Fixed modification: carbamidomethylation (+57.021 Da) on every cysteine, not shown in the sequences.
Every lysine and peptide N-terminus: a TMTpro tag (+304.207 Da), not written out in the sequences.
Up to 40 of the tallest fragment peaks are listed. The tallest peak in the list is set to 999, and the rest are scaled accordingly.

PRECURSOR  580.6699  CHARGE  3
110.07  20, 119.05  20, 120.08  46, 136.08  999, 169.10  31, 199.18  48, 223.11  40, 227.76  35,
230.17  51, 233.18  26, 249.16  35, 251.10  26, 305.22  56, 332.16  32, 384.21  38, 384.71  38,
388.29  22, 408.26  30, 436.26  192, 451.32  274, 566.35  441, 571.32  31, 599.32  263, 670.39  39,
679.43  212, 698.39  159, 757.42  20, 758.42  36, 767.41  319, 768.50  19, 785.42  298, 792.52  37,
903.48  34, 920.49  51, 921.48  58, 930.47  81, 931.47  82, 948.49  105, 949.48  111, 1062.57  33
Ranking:
  MYVSYLLDK, 0.99
Molecular formula: C69[13C]14H132N12[15N]4O21S; Precursor mass error: +3.1 ppm; Matched intensity: 86%; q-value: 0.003; Protein's organism: Homo sapiens; Observed mass: 1738.988 Da; Stretches of unproven order: none
Annotated peaks:
110.07  20 [unassigned], 119.05  20 [unassigned], 120.08  46 [unassigned], 136.08  999 [imm(Y)], 169.10  31 [unassigned], 199.18  48 [unassigned], 223.11  40 [int SY-CO], 227.76  35 [unassigned],
230.17  51 [unassigned], 233.18  26 [unassigned], 249.16  35 [unassigned], 251.10  26 [int SY], 305.22  56 [whole tag], 332.16  32 [unassigned], 384.21  38 [unassigned], 384.71  38 [unassigned],
388.29  22 [unassigned], 408.26  30 [a1], 436.26  192 [b1], 451.32  274 [y1], 566.35  441 [y2], 571.32  31 [a2], 599.32  263 [b2], 670.39  39 [a3],
679.43  212 [y3], 698.39  159 [b3], 757.42  20 [a4], 758.42  36 [unassigned], 767.41  319 [b4-H2O], 768.50  19 [unassigned], 785.42  298 [b4], 792.52  37 [y4],
903.48  34 [unassigned], 920.49  51 [a5], 921.48  58 [unassigned], 930.47  81 [b5-H2O], 931.47  82 [b5-H2O isotope], 948.49  105 [b5], 949.48  111 [b5 isotope], 1062.57  33 [unassigned]

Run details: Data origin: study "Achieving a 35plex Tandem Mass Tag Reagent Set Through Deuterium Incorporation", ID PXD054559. Biological source: Homo sapiens. The sample: material: cells. Cleaved with trypsin. Note that fragmentation was by HCD.